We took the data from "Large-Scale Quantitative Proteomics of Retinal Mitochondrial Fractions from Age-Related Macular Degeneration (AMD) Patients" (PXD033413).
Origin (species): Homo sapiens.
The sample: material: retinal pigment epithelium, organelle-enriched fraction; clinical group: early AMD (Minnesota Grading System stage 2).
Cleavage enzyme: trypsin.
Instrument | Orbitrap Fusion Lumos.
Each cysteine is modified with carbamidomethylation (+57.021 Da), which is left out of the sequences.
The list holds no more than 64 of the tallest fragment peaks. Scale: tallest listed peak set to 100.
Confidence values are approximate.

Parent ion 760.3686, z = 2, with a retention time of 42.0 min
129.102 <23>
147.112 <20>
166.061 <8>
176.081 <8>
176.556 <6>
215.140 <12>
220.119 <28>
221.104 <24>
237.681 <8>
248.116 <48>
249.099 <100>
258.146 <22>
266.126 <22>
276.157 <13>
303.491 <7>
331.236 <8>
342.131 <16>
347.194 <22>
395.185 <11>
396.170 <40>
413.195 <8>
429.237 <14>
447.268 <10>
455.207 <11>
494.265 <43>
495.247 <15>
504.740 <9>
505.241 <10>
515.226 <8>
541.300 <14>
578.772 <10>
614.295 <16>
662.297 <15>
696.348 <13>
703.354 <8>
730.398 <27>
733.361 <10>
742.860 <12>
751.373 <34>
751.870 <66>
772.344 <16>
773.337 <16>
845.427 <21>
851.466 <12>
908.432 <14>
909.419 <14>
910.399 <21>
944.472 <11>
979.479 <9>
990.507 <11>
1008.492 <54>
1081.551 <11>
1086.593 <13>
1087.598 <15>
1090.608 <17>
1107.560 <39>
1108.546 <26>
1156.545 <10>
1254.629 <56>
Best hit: QHFVYDHVFAEK
Probability: 0.99
Calculated mass: 1518.7256 Da | Share of listed intensity explained: 71% | Taxon: Homo sapiens | Measured neutral mass: 1518.723 Da | Order not fixed by the main ion series: H7-V8
Annotated peaks:
mz,ion
147.11,y1+
276.16,y2+
347.19,y3+
494.27,y4+
730.40,y6+
845.43,y7+
1008.49,y8+
504.74,y8++
1107.56,y9+
1254.63,y10+
696.35,y11++
266.13,b2+
413.20,b3+
129.10,y1-H2O+
258.15,y2-H2O+
248.12,b2-H2O+
249.10,b2-NH3+
395.19,b3-H2O+
396.17,b3-NH3+
495.25,b4-NH3+
772.34,b6-H2O+
773.34,b6-NH3+
909.42,b7-H2O+
910.40,b7-NH3+
455.21,b7-H2O++
505.24,b8-NH3++
1156.55,b9-NH3+
578.77,b9-NH3++
614.30,b10-NH3++
751.37,p-H2O++
751.87,p-NH3++
515.23,internal-VYDH